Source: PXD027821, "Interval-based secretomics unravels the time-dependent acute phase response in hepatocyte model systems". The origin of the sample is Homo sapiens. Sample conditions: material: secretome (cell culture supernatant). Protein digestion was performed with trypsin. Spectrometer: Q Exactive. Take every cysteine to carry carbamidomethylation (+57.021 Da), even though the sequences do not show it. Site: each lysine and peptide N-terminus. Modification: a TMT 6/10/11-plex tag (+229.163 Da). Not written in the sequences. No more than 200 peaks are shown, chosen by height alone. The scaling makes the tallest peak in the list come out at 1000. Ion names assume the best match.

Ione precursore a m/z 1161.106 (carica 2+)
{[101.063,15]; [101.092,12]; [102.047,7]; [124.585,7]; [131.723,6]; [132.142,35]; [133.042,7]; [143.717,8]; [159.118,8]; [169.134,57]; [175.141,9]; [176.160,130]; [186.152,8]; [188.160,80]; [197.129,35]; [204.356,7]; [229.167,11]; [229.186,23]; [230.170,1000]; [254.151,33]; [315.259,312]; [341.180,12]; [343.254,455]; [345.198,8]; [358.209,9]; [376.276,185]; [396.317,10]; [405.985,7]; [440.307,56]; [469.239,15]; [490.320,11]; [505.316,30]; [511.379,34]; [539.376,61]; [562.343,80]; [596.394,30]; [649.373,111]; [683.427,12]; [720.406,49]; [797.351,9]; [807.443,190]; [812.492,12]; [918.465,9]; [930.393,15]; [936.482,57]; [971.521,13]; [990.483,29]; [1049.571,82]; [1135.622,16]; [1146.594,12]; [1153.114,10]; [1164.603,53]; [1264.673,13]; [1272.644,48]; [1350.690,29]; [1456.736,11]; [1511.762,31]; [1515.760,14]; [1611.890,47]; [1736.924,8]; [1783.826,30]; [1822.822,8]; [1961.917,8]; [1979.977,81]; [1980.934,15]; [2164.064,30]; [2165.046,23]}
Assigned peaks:
376.276 → y1 +K
505.316 → y2 +E
562.343 → y3 +G
649.373 → y4 +S
720.406 → y5 +A
807.443 → y6 +S
936.482 → y7 +E
1049.571 → y8 +L
1164.603 → y9 +D
1350.690 → y11 +SV
343.254 → b1 +L
440.307 → b2 +P
539.376 → b3 +V
596.394 → b4 +G
683.427 → b5 +S
971.521 → b7 +QC
1272.644 → b10 +SVD
918.465 → y7-H2O
1146.594 → y9-H2O
1961.917 → y17-NH3
315.259 → a1
511.379 → a3
169.134 → int PV-CO
197.129 → int PV
254.151 → int PVG
341.180 → int PVGS
469.239 → int PVGSQ
133.042 → imm. C(cam)
230.170 → cleaved tag
Proposed sequence: LPVGSQCSVDLESASGEK (0.99)
Modified residues: only the fixed ones
Formula: C92[13C]8H167N23[15N]2O35S
Calculated monoisotopic mass: 2320.1986 Da
Explained intensity: 79%
Protein: Tenascin (TNC, P24821)
Location: 58-75
Taxon: Homo sapiens
Observed mass: 2320.197 Da
Residues whose order the peaks leave open: Q6-C7, S8-V9